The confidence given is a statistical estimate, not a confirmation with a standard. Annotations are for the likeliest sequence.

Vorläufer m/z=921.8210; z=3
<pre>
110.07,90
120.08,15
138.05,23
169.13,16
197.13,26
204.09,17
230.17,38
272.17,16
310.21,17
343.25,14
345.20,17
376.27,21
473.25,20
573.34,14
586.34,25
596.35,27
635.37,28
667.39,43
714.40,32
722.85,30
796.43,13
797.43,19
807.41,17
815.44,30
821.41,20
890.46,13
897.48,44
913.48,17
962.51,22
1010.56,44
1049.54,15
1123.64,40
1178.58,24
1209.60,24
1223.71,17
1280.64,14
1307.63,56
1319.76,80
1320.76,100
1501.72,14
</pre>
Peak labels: 1320.76 (y12 isotope), 110.07 (H immonium), 1319.76 (y12), 1307.63 (b9), 1010.56 (y9), 897.48 (y8), 667.39 (y6), 1123.64 (y10), 230.17 (cleaved tag), 714.40 (b4), 722.85 (b10++), 815.44 (b5), 596.35 (y5), 197.13 (int(PV)), 586.34 (b3), 1178.58 (b8), 962.51 (b6), 473.25 (b2), 797.43 (b5-H2O), 310.21 (int(PVL)), 345.20 (b1), 169.13 (int(PV-CO)), 272.17 (y2), 1049.54 (b7), 120.08 (F immonium), 796.43 (y7)
Top hit: (tmt)-DQLQTFSEEHPVLLTEAPLNPR
Est. probability: 0.99
Elemental formula: C120[13C]4H196N31[15N]O39 | Precursor error: -1.1 ppm | Bond coverage: 17 of 21 | Protein: Actin related protein 1A (ACTR1A, A0ABI7XAL7) | Precursor neutral mass: 2762.441 Da | Order taken from the database: P11-V12, P18-N20, P21-R22

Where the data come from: Species of origin: Felis catus. Conditions of this sample: material: kidney cortex. The peptides come from proteins digested with trypsin. Acquisition instrument: Orbitrap Fusion Lumos.